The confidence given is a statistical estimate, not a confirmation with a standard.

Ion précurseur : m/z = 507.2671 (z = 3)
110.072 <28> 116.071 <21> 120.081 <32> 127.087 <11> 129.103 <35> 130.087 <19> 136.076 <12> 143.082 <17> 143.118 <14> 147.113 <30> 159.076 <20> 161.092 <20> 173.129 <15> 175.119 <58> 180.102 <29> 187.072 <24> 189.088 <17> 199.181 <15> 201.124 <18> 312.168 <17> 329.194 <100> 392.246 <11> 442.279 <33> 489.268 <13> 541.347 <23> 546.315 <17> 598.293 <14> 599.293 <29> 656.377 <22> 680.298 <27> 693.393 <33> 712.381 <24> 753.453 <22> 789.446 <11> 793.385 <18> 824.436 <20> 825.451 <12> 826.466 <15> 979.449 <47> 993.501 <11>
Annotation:
- 175.119: y1+ +R
- 329.194: y3+ +PG
- 442.279: y4+ +I
- 541.347: y5+ +V
- 656.377: y6+ +D
- 680.298: b6+
- 793.385: b7+ +L
- 979.449: b9+ +AD
- 312.168: y3-NH3+
- 143.118: a2+
- 159.076: int. AD-CO
- 187.072: int. AD
- 110.072: immonium H
Plausible peptides: {"VAQHDELADVIPGR": "secure, 99%"}
Modified residues: none
Elemental formula: C65H106N20O22
Calculated mass: 1518.7791 Da
Error: +0.3 ppm
Explained intensity: 45%
Bonds covered: 7 of 13
From protein: DNA-binding transcriptional regulator AsnC (SRIMR7_30305, A0ABY3Z8G8)
Residues: 46-59
Protein's organism: Streptomyces rimosus
Stretches of unproven order: V1-E6, P12-G13

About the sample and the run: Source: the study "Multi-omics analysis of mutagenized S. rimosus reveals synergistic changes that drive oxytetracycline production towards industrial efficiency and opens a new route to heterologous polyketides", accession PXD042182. Sample: Streptomyces rimosus subsp. rimosus. Sample details: material: cells. Digestion was done with trypsin. Instrument = Q Exactive HF. Peaks come from MaxQuant's processed lists, in which most multiply charged fragments are given as 1+.